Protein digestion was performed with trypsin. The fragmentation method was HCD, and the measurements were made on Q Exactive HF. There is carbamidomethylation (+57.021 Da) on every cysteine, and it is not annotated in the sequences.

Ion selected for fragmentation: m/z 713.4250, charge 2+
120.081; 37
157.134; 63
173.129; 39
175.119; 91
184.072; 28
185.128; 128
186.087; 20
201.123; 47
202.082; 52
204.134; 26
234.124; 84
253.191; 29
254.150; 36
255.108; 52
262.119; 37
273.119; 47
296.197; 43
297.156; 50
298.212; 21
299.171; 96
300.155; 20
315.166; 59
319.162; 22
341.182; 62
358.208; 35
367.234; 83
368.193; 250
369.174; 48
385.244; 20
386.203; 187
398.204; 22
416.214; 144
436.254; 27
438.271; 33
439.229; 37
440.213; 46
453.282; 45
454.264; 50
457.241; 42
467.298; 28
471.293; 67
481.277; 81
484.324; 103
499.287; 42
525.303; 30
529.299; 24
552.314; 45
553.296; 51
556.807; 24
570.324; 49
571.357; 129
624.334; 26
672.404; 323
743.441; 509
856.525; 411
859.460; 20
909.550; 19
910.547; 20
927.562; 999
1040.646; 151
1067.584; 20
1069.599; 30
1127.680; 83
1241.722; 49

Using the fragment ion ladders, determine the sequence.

Precursor record: m/z 713.4250 | charge 2+ | neutral mass 1424.835 Da.

From a start of water plus a proton (19.018), the y ions read from the C-terminal end:
y1 175.119: +156.101 = R
y 484.324: +309.205 = residues left unassigned
y 571.357: +87.033 = S
y 672.404: +101.047 = T
y 743.441: +71.037 = A
y 856.525: +113.084 = L/I
y 927.562: +71.037 = A
y 1040.646: +113.084 = L/I
y 1127.680: +87.034 = S
y 1241.722: +114.042 = N
Delta mass, final y ion to intact peptide (MH+): 184.12 = a gap that may be A + L/I (this step gives no order)

The b-ion series, read from the N-terminus, with a start of 1.007 (one proton):
b2 185.128: +184.121 = a gap that may be A + L/I (this step gives no order)
b3 299.171: +114.043 = N
b4 386.203: +87.032 = S
b5 499.287: +113.084 = L/I
b6 570.324: +71.037 = A

Result: [184.121 Da]NSLALATS[309.205 Da]R, incomplete where a mass is shown. L is written for L/I.

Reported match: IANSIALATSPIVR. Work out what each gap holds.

IA accounts for the 184.121 gap (calc. 184.121).
PIV accounts for the 309.205 gap (calc. 309.205).
Peptide mass: 1424.835 Da (calculated).

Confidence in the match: 99%
Fragment ions: 157.134 a2, 173.129 int SI-CO, 175.119 y1, 184.072 int NS-H2O, 185.128 b2, 186.087 int AN, 201.123 int SI, 202.082 int NS, 255.108 int ANS-H2O, 273.119 int ANS, 297.156 int NSI-H2O, 298.212 int IAL, 299.171 b3, 315.166 int NSI, 358.208 a4, 368.193 b4-H2O, 369.174 b4-NH3, 385.244 int SIAL, 386.203 b4, 467.298 y4-NH3, 471.293 a5, 481.277 b5-H2O, 484.324 y4, 499.287 b5, 552.314 b6-H2O, 553.296 b6-NH3, 570.324 b6, 571.357 y5, 672.404 y6, 743.441 y7, 856.525 y8, 909.550 y9-H2O, 910.547 y9-H2O iso1, 927.562 y9, 1040.646 y10, 1127.680 y11, 1241.722 y12